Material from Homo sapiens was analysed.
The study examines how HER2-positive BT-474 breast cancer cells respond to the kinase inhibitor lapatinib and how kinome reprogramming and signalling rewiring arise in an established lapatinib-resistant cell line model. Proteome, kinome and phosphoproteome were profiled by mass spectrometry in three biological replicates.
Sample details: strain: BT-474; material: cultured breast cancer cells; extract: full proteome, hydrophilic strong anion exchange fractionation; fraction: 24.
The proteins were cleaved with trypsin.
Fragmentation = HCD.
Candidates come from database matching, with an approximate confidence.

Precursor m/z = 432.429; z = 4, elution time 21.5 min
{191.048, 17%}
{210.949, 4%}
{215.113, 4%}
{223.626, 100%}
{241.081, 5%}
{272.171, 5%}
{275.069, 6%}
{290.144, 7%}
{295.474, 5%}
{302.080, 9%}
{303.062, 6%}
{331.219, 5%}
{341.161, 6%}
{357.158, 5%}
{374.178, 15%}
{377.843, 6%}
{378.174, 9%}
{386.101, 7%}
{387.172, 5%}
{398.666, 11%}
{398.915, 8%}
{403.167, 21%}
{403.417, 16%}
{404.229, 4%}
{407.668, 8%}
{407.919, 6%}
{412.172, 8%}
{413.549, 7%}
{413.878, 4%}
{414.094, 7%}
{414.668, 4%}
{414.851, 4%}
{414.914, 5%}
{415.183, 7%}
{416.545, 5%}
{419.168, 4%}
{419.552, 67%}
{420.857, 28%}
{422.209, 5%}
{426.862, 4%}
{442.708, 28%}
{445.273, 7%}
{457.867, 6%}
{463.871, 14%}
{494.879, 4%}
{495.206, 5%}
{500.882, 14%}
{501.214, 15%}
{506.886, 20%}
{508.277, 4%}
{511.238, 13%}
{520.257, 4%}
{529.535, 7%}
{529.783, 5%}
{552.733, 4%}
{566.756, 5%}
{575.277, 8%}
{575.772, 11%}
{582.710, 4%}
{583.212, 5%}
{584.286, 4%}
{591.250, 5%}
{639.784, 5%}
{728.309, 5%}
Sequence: [+43.0058]-M[+15.9949]EEEQHHWDDRR, 0.99
Modifications: carbamylation on the N-terminus and oxidation on M1 | Formula: C69H99N25O26S | Monoisotopic mass: 1725.6914 Da | Matched intensity: 33% | Cleavages seen: 7 of 11 | Organism: Homo sapiens | Order not fixed by the main ion series: E4-Q5, W8-D9
Fragment ions: y2+ at 331.219, y3++ at 223.626, y5++ at 374.178, y6++ at 442.708, y6+++ at 295.474, y7++ at 511.238, y7+++ at 341.161, y9++ at 639.784, y9+++ at 426.862, b1+ at 191.048, y3-NH3++ at 215.113, y8-NH3++ at 566.756, b2-H2O+ at 302.080